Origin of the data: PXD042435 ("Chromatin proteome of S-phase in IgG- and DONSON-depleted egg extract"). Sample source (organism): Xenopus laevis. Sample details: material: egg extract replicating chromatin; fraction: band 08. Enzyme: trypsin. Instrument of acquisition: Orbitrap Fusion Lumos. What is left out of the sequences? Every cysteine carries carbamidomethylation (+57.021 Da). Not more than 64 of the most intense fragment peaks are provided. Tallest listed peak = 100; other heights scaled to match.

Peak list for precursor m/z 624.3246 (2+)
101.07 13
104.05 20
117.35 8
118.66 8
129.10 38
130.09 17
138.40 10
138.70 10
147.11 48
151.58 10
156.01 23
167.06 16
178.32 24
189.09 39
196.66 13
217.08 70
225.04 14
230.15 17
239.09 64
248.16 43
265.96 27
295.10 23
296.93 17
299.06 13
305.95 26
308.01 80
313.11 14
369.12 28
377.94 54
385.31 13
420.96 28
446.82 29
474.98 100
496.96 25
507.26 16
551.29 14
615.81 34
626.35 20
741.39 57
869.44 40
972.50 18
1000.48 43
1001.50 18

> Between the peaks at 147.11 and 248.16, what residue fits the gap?
The gap amounts to 101.05; the matching residue is threonine (T) at residue mass 101.05.

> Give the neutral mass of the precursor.
The value is 1246.635 Da, the product of (m/z − 1.00728) and 2.

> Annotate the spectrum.
147.11: y1; 248.16: y2; 507.26: y4; 626.35: b5; 741.39: b6; 869.44: b7; 1000.48: b8; 129.10: y1-H2O; 130.09: y1-NH3; 230.15: y2-H2O; 615.81: prec-NH3²⁺; 101.07: immonium Q; 104.05: immonium M

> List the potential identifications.
- RLEVQDQMTK (0.99)

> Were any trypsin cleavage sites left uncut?
Cleavage did not occur after R1; the total is 1.

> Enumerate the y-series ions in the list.
y1, y2 and y4.

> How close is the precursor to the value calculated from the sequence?
Error +0.5 ppm vs. calculated m/z 624.3243.